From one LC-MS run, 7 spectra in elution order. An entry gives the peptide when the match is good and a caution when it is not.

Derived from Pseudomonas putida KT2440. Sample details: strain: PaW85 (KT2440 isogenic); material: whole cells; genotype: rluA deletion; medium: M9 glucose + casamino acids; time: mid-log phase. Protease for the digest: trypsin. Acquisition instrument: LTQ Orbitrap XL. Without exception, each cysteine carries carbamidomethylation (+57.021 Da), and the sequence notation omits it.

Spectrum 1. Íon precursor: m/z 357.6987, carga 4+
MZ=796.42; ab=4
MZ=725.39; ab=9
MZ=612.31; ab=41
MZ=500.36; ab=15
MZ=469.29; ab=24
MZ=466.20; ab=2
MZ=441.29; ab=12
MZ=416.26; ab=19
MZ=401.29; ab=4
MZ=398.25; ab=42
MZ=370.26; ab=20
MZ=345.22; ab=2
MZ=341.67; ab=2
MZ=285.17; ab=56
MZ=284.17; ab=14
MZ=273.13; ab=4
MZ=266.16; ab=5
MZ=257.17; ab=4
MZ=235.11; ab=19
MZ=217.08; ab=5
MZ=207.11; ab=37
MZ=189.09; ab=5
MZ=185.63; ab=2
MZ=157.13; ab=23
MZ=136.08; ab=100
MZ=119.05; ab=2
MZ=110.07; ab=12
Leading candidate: RQLAYAINN(deam)VHK
Assignment confidence: low, 50%
Alternatives: RQLAYAIN(deam)NVHK, low, 50%
The doubt is over which residue is modified.
Measured neutral mass: 1426.766 Da
Marked peaks (best match):
| m/z | ion |
|---|---|
| 284.17 | y2 |
| 612.31 | y5 |
| 725.39 | y6 |
| 796.42 | y7 |
| 285.17 | b2 |
| 398.25 | b3 |
| 469.29 | b4 |
| 266.16 | y2-H2O |
| 257.17 | a2 |
| 370.26 | a3 |
| 441.29 | a4 |
| 207.11 | internal AY-CO |
| 235.11 | internal AY |
| 466.20 | internal NN(deam)VH |
| 110.07 | immonium H |
| 136.08 | immonium Y |

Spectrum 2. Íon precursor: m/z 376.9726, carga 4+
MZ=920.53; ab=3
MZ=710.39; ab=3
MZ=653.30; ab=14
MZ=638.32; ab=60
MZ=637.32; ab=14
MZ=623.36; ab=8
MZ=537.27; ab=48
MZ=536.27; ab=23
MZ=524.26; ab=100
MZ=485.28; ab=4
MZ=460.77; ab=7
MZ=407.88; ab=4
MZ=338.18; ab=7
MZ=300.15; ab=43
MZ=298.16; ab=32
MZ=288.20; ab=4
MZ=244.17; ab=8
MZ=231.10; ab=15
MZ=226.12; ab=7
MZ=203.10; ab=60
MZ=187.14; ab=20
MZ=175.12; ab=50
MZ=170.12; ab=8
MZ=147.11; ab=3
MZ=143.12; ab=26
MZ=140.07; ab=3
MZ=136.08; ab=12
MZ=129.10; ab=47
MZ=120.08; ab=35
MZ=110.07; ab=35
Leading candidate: VAGIDKPLSPHTLR isolated at M+1
Assignment confidence: high, 90%
Chemical formula: C67H114N20O19
Monoisotopic mass: 1502.8569 Da
Share of listed intensity explained: 19%
Bond coverage: 5 of 13
Measured neutral mass: 1503.861 Da (M+1 peak)
Marked peaks:
| m/z | ion |
|---|---|
| 175.12 | y1 |
| 288.20 | y2 |
| 623.36 | y5 |
| 710.39 | y6 |
| 920.53 | y8 |
| 460.77 | y8++ |
| 143.12 | a2 |
| 110.07 | immonium H |

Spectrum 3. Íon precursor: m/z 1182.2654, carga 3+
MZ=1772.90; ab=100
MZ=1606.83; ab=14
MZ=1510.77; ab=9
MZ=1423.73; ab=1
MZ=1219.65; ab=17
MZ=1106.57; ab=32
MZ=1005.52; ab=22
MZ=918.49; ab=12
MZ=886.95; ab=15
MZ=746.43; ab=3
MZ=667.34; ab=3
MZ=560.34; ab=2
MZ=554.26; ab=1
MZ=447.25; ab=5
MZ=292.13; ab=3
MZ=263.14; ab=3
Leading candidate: unassigned
Measured neutral mass: 3543.774 Da

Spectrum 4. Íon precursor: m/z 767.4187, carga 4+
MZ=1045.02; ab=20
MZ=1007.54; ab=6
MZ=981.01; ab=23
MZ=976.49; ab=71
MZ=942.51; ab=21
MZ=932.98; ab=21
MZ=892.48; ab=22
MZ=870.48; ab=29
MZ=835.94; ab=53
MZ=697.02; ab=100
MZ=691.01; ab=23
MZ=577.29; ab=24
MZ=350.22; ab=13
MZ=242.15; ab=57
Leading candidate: QLGLTGKEQIDVLGLDGAHIHPGMSLPLR isolated at M+1
Assignment confidence: very low, 30%
Alternatives: QLGLTGKEQIDVLGLDGAHLHPGMSLPLR isolated at M+1, very low, 30%
The sequence fits with Ile and with Leu.
Measured neutral mass: 3065.646 Da (M+1 peak)
Marked peaks (best match):
| m/z | ion |
|---|---|
| 870.48 | y8 |
| 1007.54 | y9 |
| 835.94 | y16++ |
| 892.48 | y17++ |
| 242.15 | b2 |

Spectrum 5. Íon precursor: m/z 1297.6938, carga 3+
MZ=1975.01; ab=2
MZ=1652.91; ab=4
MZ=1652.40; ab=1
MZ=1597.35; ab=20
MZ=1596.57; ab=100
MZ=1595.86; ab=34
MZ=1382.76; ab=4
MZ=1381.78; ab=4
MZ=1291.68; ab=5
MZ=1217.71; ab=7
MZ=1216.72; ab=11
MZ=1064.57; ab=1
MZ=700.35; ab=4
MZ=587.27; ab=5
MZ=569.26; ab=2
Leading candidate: EIGESALPEAMPWDTIRPVVKPAADPFRPFLAQLK isolated at M+1
Assignment confidence: low, 60%
Measured neutral mass: 3890.060 Da (M+1 peak)
Marked peaks:
| m/z | ion |
|---|---|
| 1216.72 | y10 |
| 1381.78 | y24++ |
| 1595.86 | y28++ |
| 1652.40 | y29++ |
| 587.27 | b6 |
| 700.35 | b7 |
| 569.26 | b6-H2O |
| 1291.68 | precursor-NH3+++ |
| 1652.91 | y29++ iso1 |

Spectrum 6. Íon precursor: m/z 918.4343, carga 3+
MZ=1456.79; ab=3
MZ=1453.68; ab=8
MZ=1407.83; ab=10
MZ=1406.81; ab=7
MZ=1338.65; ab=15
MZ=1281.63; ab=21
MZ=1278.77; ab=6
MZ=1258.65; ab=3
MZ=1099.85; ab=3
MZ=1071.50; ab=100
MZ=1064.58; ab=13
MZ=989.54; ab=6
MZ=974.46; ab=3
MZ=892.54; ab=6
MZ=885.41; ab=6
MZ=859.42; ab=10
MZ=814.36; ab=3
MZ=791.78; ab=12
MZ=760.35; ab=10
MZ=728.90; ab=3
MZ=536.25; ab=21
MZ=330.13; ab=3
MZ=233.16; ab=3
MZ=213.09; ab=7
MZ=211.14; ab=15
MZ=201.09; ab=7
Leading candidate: AEEWLNAALETADGPLPDVSESFYK isolated at M+1
Assignment confidence: high, 90%
Chemical formula: C124H182N28O43
Monoisotopic mass: 2751.2916 Da
Share of listed intensity explained: 74%
Bond coverage: 9 of 24
Measured neutral mass: 2752.281 Da (M+1 peak)
Marked peaks:
| m/z | ion |
|---|---|
| 760.35 | y6 |
| 859.42 | y7 |
| 1071.50 | y9 |
| 536.25 | y9++ |
| 1281.63 | y11 |
| 1338.65 | y12 |
| 1453.68 | y13 |
| 201.09 | b2 |
| 330.13 | b3 |
| 885.41 | b8 |
| 211.14 | internal PL |
| 213.09 | internal PD |

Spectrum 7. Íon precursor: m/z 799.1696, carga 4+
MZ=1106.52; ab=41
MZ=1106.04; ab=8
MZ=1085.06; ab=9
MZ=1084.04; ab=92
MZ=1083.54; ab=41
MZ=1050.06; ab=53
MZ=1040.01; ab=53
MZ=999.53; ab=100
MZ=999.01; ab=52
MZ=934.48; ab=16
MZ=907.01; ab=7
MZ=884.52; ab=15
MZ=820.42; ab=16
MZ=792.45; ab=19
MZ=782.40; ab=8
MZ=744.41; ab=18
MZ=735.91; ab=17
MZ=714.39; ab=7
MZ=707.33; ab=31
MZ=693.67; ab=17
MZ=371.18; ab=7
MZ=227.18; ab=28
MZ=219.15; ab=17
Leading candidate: VFGGGSAYLELTGEDLLDTGVTIMARPPGKK isolated at M+1
Assignment confidence: low, 60%
Measured neutral mass: 3192.649 Da (M+1 peak)
Marked peaks:
| m/z | ion |
|---|---|
| 884.52 | y8 |
| 735.91 | y14++ |
| 792.45 | y15++ |
| 999.53 | y19++ |
| 1050.06 | y20++ |
| 219.15 | a2 |